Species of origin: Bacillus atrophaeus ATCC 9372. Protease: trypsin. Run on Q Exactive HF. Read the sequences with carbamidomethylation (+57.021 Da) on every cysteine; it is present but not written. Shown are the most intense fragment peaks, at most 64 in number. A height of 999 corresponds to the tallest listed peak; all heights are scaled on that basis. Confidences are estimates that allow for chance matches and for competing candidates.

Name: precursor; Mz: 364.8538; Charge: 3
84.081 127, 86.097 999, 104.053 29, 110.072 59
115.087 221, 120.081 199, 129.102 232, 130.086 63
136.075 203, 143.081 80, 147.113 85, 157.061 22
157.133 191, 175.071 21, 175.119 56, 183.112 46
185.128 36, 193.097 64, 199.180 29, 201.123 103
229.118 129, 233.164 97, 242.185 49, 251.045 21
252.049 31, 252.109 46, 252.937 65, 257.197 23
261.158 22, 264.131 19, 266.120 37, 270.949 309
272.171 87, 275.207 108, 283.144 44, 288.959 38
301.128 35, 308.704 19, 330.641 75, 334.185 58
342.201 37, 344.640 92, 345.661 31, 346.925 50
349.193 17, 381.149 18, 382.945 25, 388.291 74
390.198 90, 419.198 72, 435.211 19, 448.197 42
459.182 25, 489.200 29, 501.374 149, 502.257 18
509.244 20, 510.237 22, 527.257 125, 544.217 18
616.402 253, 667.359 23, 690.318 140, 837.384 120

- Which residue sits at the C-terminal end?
  That is lysine (K).

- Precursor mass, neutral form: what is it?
  1091.540 Da, found by subtracting 1.00728 from the m/z and multiplying the difference by 3.

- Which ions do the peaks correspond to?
  84.08 (imm K-NH3), 86.10 (imm L/I), 110.07 (imm H), 115.09 (a2), 120.08 (imm F), 129.10 (y1-H2O), 130.09 (y1-NH3), 136.08 (imm Y), 143.08 (b2), 147.11 (y1), 157.13 (internal-AI-CO), 185.13 (internal-AI), 233.16 (internal-IF-CO), 252.11 (internal-HN), 261.16 (internal-IF), 264.13 (y4++), 301.13 (internal-YH), 345.66 (y5++), 381.15 (internal-HNE), 390.20 (y3), 419.20 (y6++), 448.20 (internal-FYH), 502.26 (y8-H2O++), 509.24 (y4-H2O), 527.26 (y4), 544.22 (internal-YHNE), 690.32 (y5), 837.38 (y6)

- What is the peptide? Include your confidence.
  AAIFYHNEK
Confidence: 0.99